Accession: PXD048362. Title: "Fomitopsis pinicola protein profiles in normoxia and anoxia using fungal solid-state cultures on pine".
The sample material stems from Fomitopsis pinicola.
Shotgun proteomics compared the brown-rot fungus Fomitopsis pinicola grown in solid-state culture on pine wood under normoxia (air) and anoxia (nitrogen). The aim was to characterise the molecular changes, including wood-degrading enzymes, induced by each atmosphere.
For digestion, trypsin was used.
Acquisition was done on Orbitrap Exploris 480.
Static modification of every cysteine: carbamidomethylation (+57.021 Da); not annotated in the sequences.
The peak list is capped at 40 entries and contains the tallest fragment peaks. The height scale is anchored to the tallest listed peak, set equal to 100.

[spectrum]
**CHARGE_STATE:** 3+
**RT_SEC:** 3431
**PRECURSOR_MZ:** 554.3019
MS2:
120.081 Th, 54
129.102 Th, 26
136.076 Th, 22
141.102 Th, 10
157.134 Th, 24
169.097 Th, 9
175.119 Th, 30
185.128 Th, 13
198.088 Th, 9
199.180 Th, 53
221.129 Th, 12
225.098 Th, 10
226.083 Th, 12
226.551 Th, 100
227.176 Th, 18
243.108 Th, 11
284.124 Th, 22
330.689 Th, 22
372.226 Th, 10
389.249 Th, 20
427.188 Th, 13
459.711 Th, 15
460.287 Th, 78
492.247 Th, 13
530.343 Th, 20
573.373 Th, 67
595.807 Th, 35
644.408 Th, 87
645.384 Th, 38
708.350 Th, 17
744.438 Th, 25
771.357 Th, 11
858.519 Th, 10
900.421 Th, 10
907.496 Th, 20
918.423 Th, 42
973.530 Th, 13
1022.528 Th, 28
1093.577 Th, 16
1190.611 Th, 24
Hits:
1. FTKDPVDDVAIATIR - confident
Calculated mass: 1659.8832 Da; Precursor mass error: +0.4 ppm; Explained intensity: 47%; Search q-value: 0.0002
Identified fragments:
120.081	F immonium
157.134	int(AI-CO)
175.119	y1
185.128	int(AI)
221.129	a2
372.226	y3-NH3
389.249	y3
459.711	b8²⁺
460.287	y4
492.247	b4
573.373	y5
644.408	y6
858.519	y8
900.421	b8-H2O
918.423	b8
973.530	y9
Likely also present: LLQNPADYVDNLKR [z=3] - b2 227.176, y4 530.343, y6 744.438, y7 907.496, y8 1022.528, y10 1190.611